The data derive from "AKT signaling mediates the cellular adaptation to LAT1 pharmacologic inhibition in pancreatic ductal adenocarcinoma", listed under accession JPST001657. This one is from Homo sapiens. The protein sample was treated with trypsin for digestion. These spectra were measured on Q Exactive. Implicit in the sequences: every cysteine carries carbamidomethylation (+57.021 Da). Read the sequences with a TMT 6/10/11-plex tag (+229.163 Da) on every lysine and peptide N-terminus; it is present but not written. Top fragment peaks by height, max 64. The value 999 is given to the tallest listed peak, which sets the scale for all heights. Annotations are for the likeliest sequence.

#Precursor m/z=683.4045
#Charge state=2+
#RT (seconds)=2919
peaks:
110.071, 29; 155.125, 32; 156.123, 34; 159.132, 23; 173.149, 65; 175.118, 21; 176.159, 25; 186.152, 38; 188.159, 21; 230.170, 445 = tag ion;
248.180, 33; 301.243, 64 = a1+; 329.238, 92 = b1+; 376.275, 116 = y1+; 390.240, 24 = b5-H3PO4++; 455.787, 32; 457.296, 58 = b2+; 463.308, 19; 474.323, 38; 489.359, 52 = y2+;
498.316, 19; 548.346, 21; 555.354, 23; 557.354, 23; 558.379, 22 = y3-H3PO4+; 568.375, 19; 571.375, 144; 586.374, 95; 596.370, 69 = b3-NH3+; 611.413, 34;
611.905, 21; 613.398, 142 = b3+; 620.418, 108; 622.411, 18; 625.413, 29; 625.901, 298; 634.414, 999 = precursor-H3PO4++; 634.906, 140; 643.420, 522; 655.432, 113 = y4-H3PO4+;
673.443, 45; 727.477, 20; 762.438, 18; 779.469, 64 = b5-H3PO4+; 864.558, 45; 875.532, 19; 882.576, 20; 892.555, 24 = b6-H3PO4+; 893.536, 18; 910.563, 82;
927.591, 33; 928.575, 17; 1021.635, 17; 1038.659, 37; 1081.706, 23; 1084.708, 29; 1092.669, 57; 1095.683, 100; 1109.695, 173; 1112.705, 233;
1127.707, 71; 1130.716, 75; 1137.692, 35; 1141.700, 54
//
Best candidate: VQRPS(+79.97)LK
Confidence: 0.99
PTMs: phosphorylation on S5 | Molecular formula: C52[13C]8H107N14[15N]2O17P | Monoisotopic mass: 1364.7947 Da | Share of listed intensity explained: 42% | Backbone bonds with an ion: 5 of 6 | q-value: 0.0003